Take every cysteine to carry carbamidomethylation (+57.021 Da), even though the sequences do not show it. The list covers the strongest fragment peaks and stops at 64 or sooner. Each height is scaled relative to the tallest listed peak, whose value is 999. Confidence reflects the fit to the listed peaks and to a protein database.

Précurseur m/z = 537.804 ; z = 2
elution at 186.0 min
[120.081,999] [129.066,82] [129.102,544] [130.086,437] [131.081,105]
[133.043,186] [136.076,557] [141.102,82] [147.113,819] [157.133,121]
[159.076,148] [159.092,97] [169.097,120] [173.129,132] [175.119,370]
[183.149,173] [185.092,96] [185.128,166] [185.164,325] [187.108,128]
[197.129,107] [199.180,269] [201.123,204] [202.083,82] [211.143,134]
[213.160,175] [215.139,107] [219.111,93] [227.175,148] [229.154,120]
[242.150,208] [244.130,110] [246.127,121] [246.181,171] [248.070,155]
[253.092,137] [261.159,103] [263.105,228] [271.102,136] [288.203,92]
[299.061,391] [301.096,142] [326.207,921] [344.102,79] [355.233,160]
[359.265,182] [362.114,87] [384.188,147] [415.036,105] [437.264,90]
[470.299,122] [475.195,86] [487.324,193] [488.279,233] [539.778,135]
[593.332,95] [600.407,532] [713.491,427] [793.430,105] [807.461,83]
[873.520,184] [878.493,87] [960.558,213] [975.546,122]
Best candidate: (+43.01)-ASCILQLVK, good
Mods: carbamylation on the N-terminus | Calculated mass: 1073.5903 Da | Cleavages seen: 8 of 8 | Source protein: AP-3 complex subunit delta-1 (AP3D1, O14617) | Protein positions: 572-580 | Taxon: Homo sapiens | Residues the ladder does not order: none
Assigned peaks: {"y1-H2O": 129.102, "y1-NH3": 130.086, "Imm-C(cam)": 133.043, "y1": 147.113, "b2": 202.083, "y2-NH3": 229.154, "y2": 246.181, "b3-H2O": 344.102, "internal ILQ": 355.233, "y3": 359.265, "b3": 362.114, "y7^2": 437.264, "y4-NH3": 470.299, "b4": 475.195, "y4": 487.324, "y5": 600.407, "y6": 713.491, "y7": 873.520, "y8": 960.558}

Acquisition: The sample was taken from Homo sapiens. The study asks how cancer cells acquire resistance to PROTAC protein degraders. Total proteomes of degrader-resistant cancer cell lines, such as MZ1-resistant SUM159 cells, were compared with parental cells to identify resistance mechanisms, which pointed to the drug efflux pump MDR1. Recorded for this sample: strain: SUM159; material: cancer cells; resistance: MZ1-resistant; extract: total proteome. Digestion was done with trypsin. The method of fragmentation was HCD.